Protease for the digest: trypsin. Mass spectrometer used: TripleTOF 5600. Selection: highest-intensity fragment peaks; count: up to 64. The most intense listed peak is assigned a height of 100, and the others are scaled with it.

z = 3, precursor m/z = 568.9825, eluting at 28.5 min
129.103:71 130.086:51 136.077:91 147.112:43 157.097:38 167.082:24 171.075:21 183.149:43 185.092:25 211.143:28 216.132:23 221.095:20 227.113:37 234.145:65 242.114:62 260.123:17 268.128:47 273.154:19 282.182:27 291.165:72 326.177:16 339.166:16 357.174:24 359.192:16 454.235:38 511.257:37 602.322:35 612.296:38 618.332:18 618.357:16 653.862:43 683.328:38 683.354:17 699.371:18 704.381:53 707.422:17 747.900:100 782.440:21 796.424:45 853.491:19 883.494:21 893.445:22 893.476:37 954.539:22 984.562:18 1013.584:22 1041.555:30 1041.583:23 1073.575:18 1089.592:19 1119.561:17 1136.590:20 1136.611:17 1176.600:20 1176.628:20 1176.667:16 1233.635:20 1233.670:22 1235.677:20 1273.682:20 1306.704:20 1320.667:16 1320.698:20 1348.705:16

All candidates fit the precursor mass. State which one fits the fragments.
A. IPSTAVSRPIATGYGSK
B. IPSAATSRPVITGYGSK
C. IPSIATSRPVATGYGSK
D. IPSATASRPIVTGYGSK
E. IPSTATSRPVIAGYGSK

A - IPSTAVSRPIATGYGSK. Counting the matched b and y ions gives 17 for A, 10 for B, 11 for C, 12 for D and 13 for E.

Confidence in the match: 99%
Marked peaks: 147.112 = y1 | 234.145 = y2 | 291.165 = y3 | 454.235 = y4 | 511.257 = y5 | 612.296 = y6 | 683.328 = y7 | 796.424 = y8 | 893.476 = y9 | 1136.611 = y11 | 1235.677 = y12 | 618.332 = y12++ | 1306.704 = y13 | 653.862 = y13++ | 704.381 = y14++ | 747.900 = y15++ | 211.143 = b2 | 129.103 = y1-H2O | 130.086 = y1-NH3 | 216.132 = y2-H2O | 273.154 = y3-H2O | 1119.561 = y11-NH3 | 1176.667 = b12-H2O | 1233.670 = b13-H2O | 699.371 = b14-NH3++ | 183.149 = a2 | 157.097 = internal PS-CO | 167.082 = internal PS-H2O | 185.092 = internal PS | 242.114 = internal STA-H2O | 260.123 = internal STA | 282.182 = internal PIA | 357.174 = internal PSTA | 359.192 = internal STAV | 136.077 = immonium Y